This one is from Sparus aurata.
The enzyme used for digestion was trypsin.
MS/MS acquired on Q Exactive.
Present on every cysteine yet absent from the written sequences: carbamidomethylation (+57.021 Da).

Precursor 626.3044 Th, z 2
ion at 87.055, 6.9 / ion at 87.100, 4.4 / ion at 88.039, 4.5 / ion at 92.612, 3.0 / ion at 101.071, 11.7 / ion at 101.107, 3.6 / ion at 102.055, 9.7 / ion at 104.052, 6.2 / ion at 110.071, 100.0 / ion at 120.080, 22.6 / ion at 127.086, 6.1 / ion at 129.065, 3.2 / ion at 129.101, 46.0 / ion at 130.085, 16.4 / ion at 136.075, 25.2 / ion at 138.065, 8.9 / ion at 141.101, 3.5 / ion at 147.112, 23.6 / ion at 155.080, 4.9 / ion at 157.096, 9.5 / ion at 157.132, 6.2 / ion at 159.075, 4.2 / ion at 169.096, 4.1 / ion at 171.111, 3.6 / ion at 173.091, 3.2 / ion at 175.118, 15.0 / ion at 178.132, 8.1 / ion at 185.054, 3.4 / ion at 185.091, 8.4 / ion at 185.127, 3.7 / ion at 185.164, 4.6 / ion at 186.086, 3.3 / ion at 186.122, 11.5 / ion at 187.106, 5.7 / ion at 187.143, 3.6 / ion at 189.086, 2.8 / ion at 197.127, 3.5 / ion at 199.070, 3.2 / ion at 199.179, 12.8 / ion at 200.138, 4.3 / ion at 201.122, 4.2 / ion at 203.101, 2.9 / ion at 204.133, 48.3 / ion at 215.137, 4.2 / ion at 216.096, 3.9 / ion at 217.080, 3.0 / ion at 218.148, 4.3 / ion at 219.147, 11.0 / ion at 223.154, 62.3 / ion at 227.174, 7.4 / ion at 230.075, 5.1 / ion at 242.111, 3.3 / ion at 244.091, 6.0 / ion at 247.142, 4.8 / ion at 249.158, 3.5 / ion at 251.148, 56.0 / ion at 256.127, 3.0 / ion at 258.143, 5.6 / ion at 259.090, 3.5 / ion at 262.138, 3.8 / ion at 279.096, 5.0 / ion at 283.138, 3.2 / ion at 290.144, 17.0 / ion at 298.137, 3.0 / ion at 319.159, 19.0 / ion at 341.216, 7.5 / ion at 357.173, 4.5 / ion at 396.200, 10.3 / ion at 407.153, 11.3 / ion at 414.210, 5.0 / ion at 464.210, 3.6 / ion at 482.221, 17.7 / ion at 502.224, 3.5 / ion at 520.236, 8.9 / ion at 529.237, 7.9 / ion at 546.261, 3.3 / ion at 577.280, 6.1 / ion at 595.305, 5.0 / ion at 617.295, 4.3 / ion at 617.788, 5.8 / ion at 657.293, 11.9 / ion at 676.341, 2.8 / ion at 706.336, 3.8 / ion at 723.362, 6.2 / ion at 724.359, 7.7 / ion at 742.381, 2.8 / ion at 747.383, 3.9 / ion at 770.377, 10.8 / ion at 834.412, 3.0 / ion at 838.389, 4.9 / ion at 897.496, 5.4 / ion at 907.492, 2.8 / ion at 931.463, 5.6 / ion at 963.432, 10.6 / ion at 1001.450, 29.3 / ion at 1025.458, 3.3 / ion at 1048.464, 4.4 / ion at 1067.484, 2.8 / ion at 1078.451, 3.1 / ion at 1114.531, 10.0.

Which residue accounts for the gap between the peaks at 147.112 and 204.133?
The two peaks differ by 57.021; this matches glycine (G), residue mass 57.021.

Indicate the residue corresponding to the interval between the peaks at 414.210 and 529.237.
Spacing 115.027 -> aspartate (D), residue mass 115.027.

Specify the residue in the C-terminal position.
K, that is, lysine.

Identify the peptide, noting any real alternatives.
HLYDQLYDGK
ID confidence: almost certain
Other contenders: none in contention

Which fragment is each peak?
110.071 Imm-H, 223.154 a2, 251.148 b2, 204.133 y2, 129.101 y1-H2O, 1001.450 y8, 136.075 Imm-Y, 147.112 y1, 319.159 y3, 482.221 y4, 130.085 y1-NH3, 657.293 b5, 101.071 Imm-Q, 186.122 y2-H2O, 407.153 internal YDQ, 770.377 b6, 396.200 b3-H2O, 1114.531 y9, 520.236 internal LYDQ, 529.237 b4, 723.362 y6, 244.091 internal DQ, 617.788 precursor-NH3^2, 187.106 y2-NH3, 279.096 internal YD, 595.305 y5, 414.210 b3, 838.389 y7, 88.039 Imm-D, 357.173 internal DQL, 1048.464 b8, 617.295 precursor-H2O^2, 216.096 internal DQ-CO, 706.336 y6-NH3, 101.107 Imm-K, 464.210 y4-H2O, 742.381 a6